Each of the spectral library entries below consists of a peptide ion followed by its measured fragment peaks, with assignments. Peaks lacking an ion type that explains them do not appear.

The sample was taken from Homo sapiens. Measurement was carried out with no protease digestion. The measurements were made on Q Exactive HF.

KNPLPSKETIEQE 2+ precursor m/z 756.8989
130.049|107 y1-H2O
148.059|156 y1
225.126|116 b2-H2O
226.118|448 b2-NH3
243.144|377 b2
258.108|347 y2-H2O
259.093|235 y2-NH3
276.120|161 y2
313.187|106 internal PSK
325.186|385 internal NPL
436.261|242 b4-NH3
453.281|355 b4
683.860|174 y12-H2O++
747.875|230 parent-H2O++
748.392|276 parent-NH3++
963.434|151 y8
995.517|219 b9
1042.508|221 y9-H2O
1043.483|238 y9-NH3
1060.517|999 y9
1237.659|301 b11
1270.649|647 y11
Chance of being right: 0.99

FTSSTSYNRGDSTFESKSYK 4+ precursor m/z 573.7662
221.130|999 a2
231.111|243 b2-H2O
249.121|358 b2
292.171|126 y2-H2O
306.674|118 y5++
397.210|280 y3
444.742|131 y7++
561.285|156 y14+++
612.334|310 y5
741.360|406 y6
751.355|211 y13-NH3++
759.857|142 y13++
841.392|417 y14++
841.905|287 y14++ isotope
876.413|136 y15-NH3++
884.919|861 y15++
888.447|334 y7
926.432|148 y16-H2O++
935.467|610 y16++
978.950|387 y17++
Chance of being right: 0.99

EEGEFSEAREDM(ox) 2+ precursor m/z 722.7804
102.055|303 a1
120.081|444 immonium F
166.052|221 y1
231.097|417 a2
241.083|394 b2-H2O
259.095|280 b2
298.096|165 b3-H2O
427.142|385 b4-H2O
566.243|192 y4
573.273|176 y5-CH4SO
637.264|422 y5
766.297|278 y6
789.330|293 y7-CH4SO
835.347|222 y7-H2O
853.338|999 y7
1000.408|701 y8
1186.441|373 y10
Chance of being right: 0.99

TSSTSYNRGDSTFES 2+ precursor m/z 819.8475
120.081|999 immonium F
136.077|118 immonium Y
161.093|370 a2
171.078|491 b2-H2O
189.087|383 b2
217.082|813 y2-H2O
235.091|176 y2
258.109|361 b3-H2O
359.159|202 b4-H2O
898.395|203 y8
1012.442|158 y9
1069.457|400 b10
1156.482|288 b11
1175.491|322 y10
1239.490|260 b12-H2O
1257.527|511 b12
1262.540|237 y11
1345.584|188 y12-H2O
1363.564|226 y12
1404.579|353 b13
Chance of being right: 0.99